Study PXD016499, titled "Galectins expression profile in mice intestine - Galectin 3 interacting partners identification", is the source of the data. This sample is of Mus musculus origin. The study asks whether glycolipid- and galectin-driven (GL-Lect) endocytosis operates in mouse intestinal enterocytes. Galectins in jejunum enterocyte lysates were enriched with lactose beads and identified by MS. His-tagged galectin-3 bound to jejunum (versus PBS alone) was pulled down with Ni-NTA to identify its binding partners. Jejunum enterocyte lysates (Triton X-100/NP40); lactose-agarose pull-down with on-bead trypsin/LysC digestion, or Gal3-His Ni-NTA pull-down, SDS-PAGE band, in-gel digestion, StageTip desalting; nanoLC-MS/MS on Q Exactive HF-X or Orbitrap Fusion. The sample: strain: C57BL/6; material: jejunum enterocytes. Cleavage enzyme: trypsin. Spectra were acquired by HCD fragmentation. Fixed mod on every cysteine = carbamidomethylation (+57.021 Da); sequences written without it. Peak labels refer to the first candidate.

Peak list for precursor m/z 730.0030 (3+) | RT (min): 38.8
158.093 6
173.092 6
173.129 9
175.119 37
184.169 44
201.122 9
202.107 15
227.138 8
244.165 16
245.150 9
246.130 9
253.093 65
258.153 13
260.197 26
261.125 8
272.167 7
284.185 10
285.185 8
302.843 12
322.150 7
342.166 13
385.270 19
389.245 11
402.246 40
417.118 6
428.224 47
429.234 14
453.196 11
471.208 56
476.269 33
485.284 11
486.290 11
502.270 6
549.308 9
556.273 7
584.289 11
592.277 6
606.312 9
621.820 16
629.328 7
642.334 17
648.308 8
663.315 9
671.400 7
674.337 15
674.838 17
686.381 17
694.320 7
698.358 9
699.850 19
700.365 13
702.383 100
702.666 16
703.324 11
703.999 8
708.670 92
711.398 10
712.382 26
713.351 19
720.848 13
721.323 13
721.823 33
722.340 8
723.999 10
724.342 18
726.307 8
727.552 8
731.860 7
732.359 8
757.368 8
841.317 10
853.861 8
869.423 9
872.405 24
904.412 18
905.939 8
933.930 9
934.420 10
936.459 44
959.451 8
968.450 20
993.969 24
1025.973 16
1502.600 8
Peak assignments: y1 (175.119), y2 (322.150), y11++ (674.337), y12++ (731.860), y15++ (904.412), y16++ (968.450), y17++ (1025.973), b2 (253.093), b6 (726.307), b7 (841.317), b15++ (869.423), b16++ (933.930), y1-NH3 (158.093), y12-CH4SO++ (699.850), y16-CH4SO++ (936.459), y16-H2O++ (959.451), y17-CH4SO++ (993.969), p-CH4SO+++ (708.670), p-H2O+++ (723.999), y11++ 13C (674.838), y12++ 13C (732.359)
Candidates, best first:
* HDKTEDDADREAQLLEM[+15.9949]R (90%)
Modified residues: oxidation on M17; Formula: C87H142N28O36S; Monoisotopic mass: 2186.9862 Da; Mass error: +0.4 ppm; Explained intensity: 31%; Bonds covered: 8 of 17; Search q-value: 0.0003; Protein match: Kinesin family member 13B (Kif13b, A0A286YCV9); Residues: 1117-1134; Neutral mass: 2186.987 Da; Residues the ladder does not order: T4-D6, A8-L15